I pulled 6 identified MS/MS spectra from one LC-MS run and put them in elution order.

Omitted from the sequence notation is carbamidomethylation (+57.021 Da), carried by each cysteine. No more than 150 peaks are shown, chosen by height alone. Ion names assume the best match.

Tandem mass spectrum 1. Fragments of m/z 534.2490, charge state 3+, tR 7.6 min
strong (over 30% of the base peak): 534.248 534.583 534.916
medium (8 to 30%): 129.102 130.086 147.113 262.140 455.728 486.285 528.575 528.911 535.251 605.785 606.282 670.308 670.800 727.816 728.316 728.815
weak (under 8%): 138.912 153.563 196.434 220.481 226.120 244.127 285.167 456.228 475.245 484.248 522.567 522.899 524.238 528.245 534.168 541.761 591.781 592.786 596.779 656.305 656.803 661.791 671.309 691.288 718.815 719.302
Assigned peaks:
147.113	y_1 +K
262.140	y_2 +D
691.288	y_6
285.167	b_2 +QR
455.728	b_7(2+)
605.785	b_10(2+) +GNE
670.308	b_11(2+) +E
727.816	b_12(2+) +D
129.102	y_1-H2O
130.086	y_1-NH3
244.127	y_2-H2O
728.316	y_12-NH3(2+)
596.779	b_10-H2O(2+)
661.791	b_11-NH3(2+)
718.815	b_12-H2O(2+)
719.302	b_12-NH3(2+)
528.245	precursor-H2O(3+)
528.575	precursor-NH3(3+)
534.248	precursor(3+)
226.120	int. QP
456.228	b_7(2+)+i
528.911	precursor-NH3(3+)+i
534.583	precursor(3+)+i
534.916	precursor(3+)+2i
535.251	precursor(3+)+3i
606.282	b_10(2+)+i
728.815	y_12-NH3(2+)+i
Peptide candidates:
1. QRQPREDGNEEDK (very high, 99%)
Chemical formula: C62H101N23O27 | Share of listed intensity explained: 84% | Bonds covered: 5 of 12 | Order not fixed by the main ion series: Q1-R2, Q3-D7, G8-E10

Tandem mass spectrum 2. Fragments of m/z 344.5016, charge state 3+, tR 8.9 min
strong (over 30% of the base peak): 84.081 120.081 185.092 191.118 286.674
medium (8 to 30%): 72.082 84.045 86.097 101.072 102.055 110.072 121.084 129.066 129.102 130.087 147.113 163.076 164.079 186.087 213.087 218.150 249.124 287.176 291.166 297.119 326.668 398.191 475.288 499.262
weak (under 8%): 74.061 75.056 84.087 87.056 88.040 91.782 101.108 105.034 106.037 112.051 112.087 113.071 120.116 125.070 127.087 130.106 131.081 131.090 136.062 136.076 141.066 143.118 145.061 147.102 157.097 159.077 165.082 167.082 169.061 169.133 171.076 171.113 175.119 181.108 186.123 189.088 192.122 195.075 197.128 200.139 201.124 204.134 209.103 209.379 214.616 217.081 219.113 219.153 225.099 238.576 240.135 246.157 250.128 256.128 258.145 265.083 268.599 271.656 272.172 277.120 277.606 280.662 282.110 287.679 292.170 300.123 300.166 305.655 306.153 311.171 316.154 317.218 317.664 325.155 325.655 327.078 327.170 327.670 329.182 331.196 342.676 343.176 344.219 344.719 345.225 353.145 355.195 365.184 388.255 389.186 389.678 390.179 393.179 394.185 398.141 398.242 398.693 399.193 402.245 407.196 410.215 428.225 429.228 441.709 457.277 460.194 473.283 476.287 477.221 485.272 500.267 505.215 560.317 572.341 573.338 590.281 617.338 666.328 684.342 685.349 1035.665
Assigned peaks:
147.113	y_1 +K
74.061	y_1(2+)
204.134	y_2 +G
291.166	y_3 +S
428.225	y_4 +H
214.616	y_4(2+)
499.262	y_5 +A
684.342	y_7 +GQ
342.676	y_7(2+)
407.196	y_8(2+) +E
219.113	b_2 +AF
129.102	y_1-H2O
130.087	y_1-NH3
186.123	y_2-H2O
410.215	y_4-H2O
666.328	y_7-H2O
398.191	y_8-H2O(2+)
191.118	a_2
394.185	int. GQAH
84.045	imm. E-H2O
84.081	imm. K-NH3
101.072	imm. Q
101.108	imm. K
102.055	imm. E
110.072	imm. H
120.081	imm. F
121.084	imm. F+i
130.106	y_1-H2O+i
131.090	y_1-NH3+i
192.122	a_2+i
292.170	y_3+i
343.176	y_7(2+)+i
398.693	y_8-H2O(2+)+i
399.193	y_8-H2O(2+)+2i
429.228	y_4+i
500.267	y_5+i
685.349	y_7+i
Peptide candidates:
1. AFEGQAHSGK (very high, 99%)
Chemical formula: C44H66N14O15 | Share of listed intensity explained: 46% | Bonds covered: 7 of 9 | Order not fixed by the main ion series: A1-F2, G4-Q5

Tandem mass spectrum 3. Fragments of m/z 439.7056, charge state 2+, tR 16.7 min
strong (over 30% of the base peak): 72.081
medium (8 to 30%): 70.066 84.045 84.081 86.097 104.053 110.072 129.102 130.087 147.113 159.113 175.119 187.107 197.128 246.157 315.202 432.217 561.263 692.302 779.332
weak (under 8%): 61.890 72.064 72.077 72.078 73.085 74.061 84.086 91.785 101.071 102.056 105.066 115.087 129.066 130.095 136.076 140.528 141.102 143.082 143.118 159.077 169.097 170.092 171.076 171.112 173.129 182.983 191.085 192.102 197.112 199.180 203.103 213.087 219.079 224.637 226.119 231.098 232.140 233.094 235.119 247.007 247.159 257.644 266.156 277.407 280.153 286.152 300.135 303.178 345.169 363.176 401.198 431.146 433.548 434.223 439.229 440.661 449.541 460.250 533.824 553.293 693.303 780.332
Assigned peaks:
175.119	y_1 +R
303.178	y_2 +Q
432.217	y_3 +E
561.263	y_4 +E
692.302	y_5 +M
779.332	y_6 +S
187.107	b_2 +VS
286.152	y_2-NH3
169.097	b_2-H2O
300.135	b_3-H2O
159.113	a_2
191.085	int. SM-CO
219.079	int. SM
72.081	imm. V
84.045	imm. E-H2O
101.071	imm. Q
102.056	imm. E
104.053	imm. M
73.085	imm. V+i
693.303	y_5+i
780.332	y_6+i
Peptide candidates:
1. VSMEEQR (very high, 99%)
Chemical formula: C34H59N11O14S | Share of listed intensity explained: 46% | Bonds covered: 6 of 6 | Order not fixed by the main ion series: none

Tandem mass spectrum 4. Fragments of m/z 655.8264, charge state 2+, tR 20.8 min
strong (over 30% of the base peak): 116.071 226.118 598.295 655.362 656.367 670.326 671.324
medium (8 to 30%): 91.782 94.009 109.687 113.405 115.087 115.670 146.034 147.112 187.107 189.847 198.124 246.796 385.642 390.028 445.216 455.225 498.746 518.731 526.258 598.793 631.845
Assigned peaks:
116.071	y_1 +P
187.107	y_2 +A
445.216	b_4
670.326	b_6 +PQ
498.746	b_9(2+) +PQT
598.295	b_11(2+) +QA
526.258	y_5-H2O
198.124	int. PQ-CO
226.118	int. PQ
455.225	int. QPQT
598.793	b_11(2+)+i
671.324	b_6+i
Peptide candidates:
1. RNSSPQPQTQAP (high, 90%)
Chemical formula: C53H87N19O20 | Share of listed intensity explained: 54% | Bonds covered: 5 of 11 | Order not fixed by the main ion series: R1-S4, P5-Q6, P7-T9

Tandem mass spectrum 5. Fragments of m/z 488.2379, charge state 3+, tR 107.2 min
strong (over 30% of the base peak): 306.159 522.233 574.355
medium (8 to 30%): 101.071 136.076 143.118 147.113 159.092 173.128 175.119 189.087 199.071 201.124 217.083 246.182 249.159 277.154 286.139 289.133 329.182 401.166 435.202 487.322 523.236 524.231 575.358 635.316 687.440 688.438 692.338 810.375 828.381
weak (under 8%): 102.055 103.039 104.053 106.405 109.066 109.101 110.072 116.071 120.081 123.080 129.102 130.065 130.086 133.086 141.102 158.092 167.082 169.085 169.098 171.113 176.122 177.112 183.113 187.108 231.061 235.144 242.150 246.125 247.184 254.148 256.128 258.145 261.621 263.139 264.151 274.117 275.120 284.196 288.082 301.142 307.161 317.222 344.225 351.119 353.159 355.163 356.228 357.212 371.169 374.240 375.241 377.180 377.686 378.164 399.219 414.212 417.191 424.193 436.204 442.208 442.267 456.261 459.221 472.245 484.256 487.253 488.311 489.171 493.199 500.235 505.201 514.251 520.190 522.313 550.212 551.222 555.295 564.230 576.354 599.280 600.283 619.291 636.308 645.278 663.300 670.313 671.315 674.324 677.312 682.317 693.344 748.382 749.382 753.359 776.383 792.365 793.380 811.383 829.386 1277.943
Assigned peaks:
175.119	y_1 +R
306.159	y_2 +M
435.202	y_3 +E
522.233	y_4 +S
261.621	y_4(2+)
635.316	y_5 +L
692.338	y_6 +G
793.380	y_7 +T
169.098	b_2 +AP
256.128	b_3 +S
442.208	b_4 +W
555.295	b_5 +I
670.313	b_6 +D
828.381	b_8 +TG
158.092	y_1-NH3
289.133	y_2-NH3
417.191	y_3-H2O
505.201	y_4-NH3
674.324	y_6-H2O
424.193	b_4-H2O
753.359	b_7-H2O
810.375	b_8-H2O
141.102	a_2
414.212	a_4
258.145	int. GLS
353.159	int. PSW-H2O
371.169	int. PSW
484.256	int. PSWI
599.280	int. PSWID
102.055	imm. E
104.053	imm. M
159.092	imm. W
176.122	y_1+i
307.161	y_2+i
436.204	y_3+i
523.236	y_4+i
600.283	int. PSWID+i
671.315	b_6+i
693.344	y_6+i
811.383	b_8-H2O+i
829.386	b_8+i
Peptide candidates:
1. APSWIDTGLSEMR (very high, 99%)
Chemical formula: C63H99N17O21S | Share of listed intensity explained: 42% | Bonds covered: 11 of 12 | Order not fixed by the main ion series: A1-P2

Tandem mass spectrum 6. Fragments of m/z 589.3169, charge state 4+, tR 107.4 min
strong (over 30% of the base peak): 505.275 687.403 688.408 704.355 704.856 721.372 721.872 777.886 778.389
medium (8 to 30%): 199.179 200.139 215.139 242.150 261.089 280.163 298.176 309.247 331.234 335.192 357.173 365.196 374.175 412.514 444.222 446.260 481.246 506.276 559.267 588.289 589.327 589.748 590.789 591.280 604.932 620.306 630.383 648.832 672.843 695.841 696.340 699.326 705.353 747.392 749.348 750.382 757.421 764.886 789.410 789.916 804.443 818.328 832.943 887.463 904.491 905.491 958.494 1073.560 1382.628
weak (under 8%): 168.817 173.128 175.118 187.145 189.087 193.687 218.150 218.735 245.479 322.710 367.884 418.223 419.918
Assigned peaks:
218.150	y_2 +AK
331.234	y_3 +L
446.260	y_4 +D
630.383	y_6 +AL
687.403	y_7 +G
365.196	b_3 +NIH
704.355	b_12(2+)
777.886	b_13(2+) +F
695.841	b_12-NH3(2+)
200.139	a_2
242.150	int. LGA
688.408	y_7+i
696.340	b_12-NH3(2+)+i
704.856	b_12(2+)+i
705.353	b_12(2+)+2i
778.389	b_13(2+)+i
Peptide candidates:
1. NIHSLTAQEREQFLGALDLAK (high, 90%)
Chemical formula: C103H168N30O33 | Share of listed intensity explained: 37% | Bonds covered: 8 of 20 | Order not fixed by the main ion series: N1-H3, S4-Q12, A16-L17, A20-K21

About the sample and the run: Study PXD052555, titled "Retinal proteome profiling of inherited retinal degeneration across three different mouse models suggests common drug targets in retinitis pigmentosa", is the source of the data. Sample species: Mus musculus. Retinal proteomes of inherited retinal degeneration mouse models were compared with age- and sex-matched wild-type mice to find shared disease pathways and possible drug targets in retinitis pigmentosa. This set holds the rd10 cohort reared in darkness to postnatal day 28, then moved to cyclic light and sampled at postnatal day 38, with 6 rd10 and 6 wild-type retinas analysed by data-dependent acquisition. Proteolysis: trypsin. Instrument: Q Exactive (fragmentation by HCD).